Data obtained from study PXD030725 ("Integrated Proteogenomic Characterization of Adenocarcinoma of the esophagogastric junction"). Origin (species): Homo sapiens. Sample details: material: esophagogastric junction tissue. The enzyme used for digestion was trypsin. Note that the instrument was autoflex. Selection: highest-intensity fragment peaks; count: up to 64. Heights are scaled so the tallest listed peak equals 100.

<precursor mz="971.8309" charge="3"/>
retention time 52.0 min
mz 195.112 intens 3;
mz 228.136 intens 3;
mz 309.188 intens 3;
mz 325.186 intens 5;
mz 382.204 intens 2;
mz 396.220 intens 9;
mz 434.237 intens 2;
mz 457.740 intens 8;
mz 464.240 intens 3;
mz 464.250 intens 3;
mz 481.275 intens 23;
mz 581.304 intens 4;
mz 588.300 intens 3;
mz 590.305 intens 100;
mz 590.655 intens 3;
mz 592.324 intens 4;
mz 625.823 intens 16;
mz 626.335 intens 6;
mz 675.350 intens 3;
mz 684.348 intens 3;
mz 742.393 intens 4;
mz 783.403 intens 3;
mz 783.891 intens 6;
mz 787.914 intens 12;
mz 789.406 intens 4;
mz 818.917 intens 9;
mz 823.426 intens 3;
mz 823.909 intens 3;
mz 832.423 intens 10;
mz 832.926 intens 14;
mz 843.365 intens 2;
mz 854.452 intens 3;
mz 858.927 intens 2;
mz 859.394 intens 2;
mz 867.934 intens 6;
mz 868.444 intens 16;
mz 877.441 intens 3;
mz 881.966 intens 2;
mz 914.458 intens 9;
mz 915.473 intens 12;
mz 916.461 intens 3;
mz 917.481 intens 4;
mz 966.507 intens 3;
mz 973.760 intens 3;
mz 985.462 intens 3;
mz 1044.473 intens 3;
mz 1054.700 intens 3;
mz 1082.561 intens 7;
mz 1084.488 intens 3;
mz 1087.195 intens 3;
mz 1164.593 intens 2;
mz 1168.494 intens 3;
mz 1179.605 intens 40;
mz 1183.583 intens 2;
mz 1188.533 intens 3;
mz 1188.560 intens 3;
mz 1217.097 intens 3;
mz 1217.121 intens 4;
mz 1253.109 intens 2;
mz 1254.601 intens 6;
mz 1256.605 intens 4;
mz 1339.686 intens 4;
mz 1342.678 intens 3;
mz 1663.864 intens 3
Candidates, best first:
1. IGNPVPYNEGLGQPQVAPPAPAASPAASSR: probable, 90%
Mods: none; Mass error: -2.5 ppm; Intensity explained: 58%; Backbone bonds with an ion: 9 of 29; Observed mass: 2912.471 Da
Interpreted peaks:
  195.112 internal PP
  325.186 internal PQV
  382.204 b4
  396.220 internal LGQP
  434.237 internal PPAPA
  457.740 y10^2
  464.250 b5-17
  481.275 b5
  581.304 y13-18^2
  588.300 y6
  590.305 y13^2
  625.823 y14^2
  675.350 y7
  787.914 y17^2
  914.458 y10
  1082.561 y12
  1179.605 y13
  1217.121 y25^2
  1339.686 b13
  1663.864 b16